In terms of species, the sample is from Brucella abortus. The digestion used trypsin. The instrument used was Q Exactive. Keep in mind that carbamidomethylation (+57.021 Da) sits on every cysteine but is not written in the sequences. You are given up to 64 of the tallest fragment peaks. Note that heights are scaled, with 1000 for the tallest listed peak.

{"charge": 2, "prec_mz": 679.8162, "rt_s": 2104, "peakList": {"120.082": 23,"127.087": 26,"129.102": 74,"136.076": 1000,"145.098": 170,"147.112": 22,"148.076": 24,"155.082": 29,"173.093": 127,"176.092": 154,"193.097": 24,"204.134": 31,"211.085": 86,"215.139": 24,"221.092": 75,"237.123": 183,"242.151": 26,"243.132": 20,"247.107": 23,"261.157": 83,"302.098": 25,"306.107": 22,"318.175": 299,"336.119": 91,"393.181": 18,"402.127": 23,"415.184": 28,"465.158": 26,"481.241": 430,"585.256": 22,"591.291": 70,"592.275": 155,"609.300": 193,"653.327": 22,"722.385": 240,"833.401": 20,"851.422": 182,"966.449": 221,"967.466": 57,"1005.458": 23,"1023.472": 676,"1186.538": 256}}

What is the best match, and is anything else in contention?
ATYGDELQYGGGK (firm)

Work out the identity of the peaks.
m/z 129.102: y1-H2O
m/z 136.076: imm. Y
m/z 145.098: a2
m/z 147.112: y1
m/z 155.082: b2-H2O
m/z 173.093: b2
m/z 193.097: internal YG-CO
m/z 204.134: y2
m/z 215.139: internal EL-CO
m/z 221.092: internal YG
m/z 242.151: internal LQ
m/z 243.132: internal EL
m/z 261.157: y3
m/z 302.098: internal GDE
m/z 318.175: y4
m/z 336.119: internal YGD
m/z 393.181: b4
m/z 415.184: internal GDEL
m/z 465.158: internal YGDE
m/z 481.241: y5
m/z 585.256: y11-NH3(2+)
m/z 592.275: y6-NH3
m/z 609.300: y6
m/z 722.385: y7
m/z 833.401: y8-H2O
m/z 851.422: y8
m/z 966.449: y9
m/z 1005.458: y10-H2O
m/z 1023.472: y10
m/z 1186.538: y11

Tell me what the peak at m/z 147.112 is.
The annotation at m/z 147.112 is y1, which stands for the last residue (K), charge 1+.

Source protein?
Urease subunit alpha 2 (ureC2, Q57CE8), residues 38 to 50.